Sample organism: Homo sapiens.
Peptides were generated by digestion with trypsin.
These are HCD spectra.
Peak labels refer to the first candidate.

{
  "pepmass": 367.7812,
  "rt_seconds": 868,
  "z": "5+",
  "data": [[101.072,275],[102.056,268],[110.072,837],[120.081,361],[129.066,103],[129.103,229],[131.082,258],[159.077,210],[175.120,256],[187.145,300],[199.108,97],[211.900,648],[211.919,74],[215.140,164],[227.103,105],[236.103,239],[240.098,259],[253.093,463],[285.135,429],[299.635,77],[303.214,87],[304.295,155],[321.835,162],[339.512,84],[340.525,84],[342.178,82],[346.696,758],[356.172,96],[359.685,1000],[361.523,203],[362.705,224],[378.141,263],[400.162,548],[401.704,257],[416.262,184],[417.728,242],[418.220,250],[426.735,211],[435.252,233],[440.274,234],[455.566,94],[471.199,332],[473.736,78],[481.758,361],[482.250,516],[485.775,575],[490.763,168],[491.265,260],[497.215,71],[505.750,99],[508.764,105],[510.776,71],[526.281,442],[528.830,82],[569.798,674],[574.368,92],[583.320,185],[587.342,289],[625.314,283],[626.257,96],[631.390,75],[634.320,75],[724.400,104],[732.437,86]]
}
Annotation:
110.072	imm H
569.798	y(9)++
400.162	int FHD
482.250	y(7)-NH3++
526.281	y(8)++
120.081	imm F
471.199	b(4)
587.342	y(4)
625.314	y(10)-H2O++
101.072	imm Q
102.056	imm E
418.220	y(6)-NH3++
236.103	b(4)++
440.274	y(3)
129.103	y(1)-H2O
362.705	y(5)++
426.735	y(6)++
490.763	y(7)++
724.400	y(5)
356.172	b(3)
455.566	y(11)+++
303.214	y(2)
634.320	y(10)++
497.215	int FHDP
Proposed sequence: AFHDPESAQQHFHRK
Conf.: firm
Explained intensity: 43%
From protein: E3 SUMO-protein ligase ZNF451 (ZNF451, Q9Y4E5)
Location: 797-811
Species: Homo sapiens